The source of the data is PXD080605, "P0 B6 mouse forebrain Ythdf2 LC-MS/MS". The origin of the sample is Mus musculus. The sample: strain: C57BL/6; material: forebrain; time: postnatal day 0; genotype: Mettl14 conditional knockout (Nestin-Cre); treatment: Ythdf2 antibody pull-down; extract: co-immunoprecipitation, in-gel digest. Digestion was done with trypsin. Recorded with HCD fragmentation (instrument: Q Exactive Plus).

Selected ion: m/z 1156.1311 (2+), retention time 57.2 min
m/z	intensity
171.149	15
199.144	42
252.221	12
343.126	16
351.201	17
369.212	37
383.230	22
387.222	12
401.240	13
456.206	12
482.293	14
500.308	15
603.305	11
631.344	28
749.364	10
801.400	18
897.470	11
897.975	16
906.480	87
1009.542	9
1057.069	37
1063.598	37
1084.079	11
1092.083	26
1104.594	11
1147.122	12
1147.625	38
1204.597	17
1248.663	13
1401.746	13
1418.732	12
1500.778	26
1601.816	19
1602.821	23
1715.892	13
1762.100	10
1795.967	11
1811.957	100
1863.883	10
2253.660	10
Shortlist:
#1 VVSTLPITH(cam)QDWLRGKEFK 0.25
#2 VVSTLPITHQD(cam)WLRGKEFK 0.15
#3 other 0.60
Observed mass: 2310.248 Da
Annotated peaks (first sequence):
171.149	15	a2
199.144	42	b2
252.221	12	unknown
343.126	16	unknown
351.201	17	unknown
369.212	37	b4-18
383.230	22	unknown
387.222	12	b4
401.240	13	internal-VSTL
456.206	12	unknown
482.293	14	b5-18
500.308	15	b5
603.305	11	unknown
631.344	28	unknown
749.364	10	unknown
801.400	18	y12^2+
897.470	11	y14-18^2+
897.975	16	y14-17^2+
906.480	87	y14^2+
1009.542	9	b17^2+
1057.069	37	y17^2+
1063.598	37	y8
1084.079	11	unknown
1092.083	26	unknown
1104.594	11	unknown
1147.122	12	parent-18^2+
1147.625	38	parent-17^2+
1204.597	17	unknown
1248.663	13	b11
1401.746	13	unknown
1418.732	12	unknown
1500.778	26	y11
1601.816	19	y12
1602.821	23	y12 13C
1715.892	13	unknown
1762.100	10	unknown
1795.967	11	unknown
1811.957	100	y14
1863.883	10	unknown
2253.660	10	unknown